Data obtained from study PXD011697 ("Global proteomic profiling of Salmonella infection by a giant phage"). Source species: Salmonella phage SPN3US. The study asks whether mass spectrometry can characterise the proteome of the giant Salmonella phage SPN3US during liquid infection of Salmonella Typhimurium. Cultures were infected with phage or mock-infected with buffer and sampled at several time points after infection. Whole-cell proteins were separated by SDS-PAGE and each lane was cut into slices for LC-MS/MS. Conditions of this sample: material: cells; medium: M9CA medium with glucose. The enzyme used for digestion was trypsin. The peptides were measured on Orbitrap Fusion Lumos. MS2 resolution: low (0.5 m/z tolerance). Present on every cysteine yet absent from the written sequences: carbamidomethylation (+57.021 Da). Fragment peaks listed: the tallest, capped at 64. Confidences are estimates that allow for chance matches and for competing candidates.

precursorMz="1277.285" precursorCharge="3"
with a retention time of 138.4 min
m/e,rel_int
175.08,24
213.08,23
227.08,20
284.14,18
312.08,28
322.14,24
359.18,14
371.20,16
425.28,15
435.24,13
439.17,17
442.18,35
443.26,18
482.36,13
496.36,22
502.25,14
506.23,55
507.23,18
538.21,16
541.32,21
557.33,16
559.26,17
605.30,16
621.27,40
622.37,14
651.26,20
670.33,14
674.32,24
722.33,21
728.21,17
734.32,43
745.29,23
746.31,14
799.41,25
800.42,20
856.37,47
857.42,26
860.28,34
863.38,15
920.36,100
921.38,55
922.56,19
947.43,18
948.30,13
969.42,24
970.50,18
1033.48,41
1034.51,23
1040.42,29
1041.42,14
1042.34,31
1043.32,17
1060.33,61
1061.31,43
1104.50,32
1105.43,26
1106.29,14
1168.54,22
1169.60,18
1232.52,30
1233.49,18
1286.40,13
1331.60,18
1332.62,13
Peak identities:
175.08 → y1
322.14 → y2
435.24 → y3
506.23 → y4
621.27 → y5
734.32 → y6
863.38 → y7
920.36 → y8
1033.48 → y9
1104.50 → y10
1232.52 → y11
1331.60 → y12
359.18 → b3
559.26 → b5
674.32 → b6
745.29 → b7
860.28 → b8
947.43 → b9
1286.40 → b12
799.41 → b15²⁺
856.37 → b16²⁺
227.08 → b2-NH3
728.21 → b7-NH3
1042.34 → b10-H2O
1060.33 → y20²⁺ or b10
507.23 → y4 M+1
622.37 → y5 M+1
746.31 → b7 M+1
921.38 → y8 M+1
948.30 → b9 M+1
1034.51 → y9 M+1
1043.32 → b10-H2O M+1
1105.43 → y10 M+1
1233.49 → y11 M+1
1332.62 → y12 M+1
Interpretation: DKDSIDADSLPEPDVLAAEAM[Oxidation]GELVQALGELDALM[Oxidation]R
How sure: 99%
Modifications: oxidation on M21 and oxidation on M35; Bond coverage: 21 of 35; Neutral mass: 3828.833 Da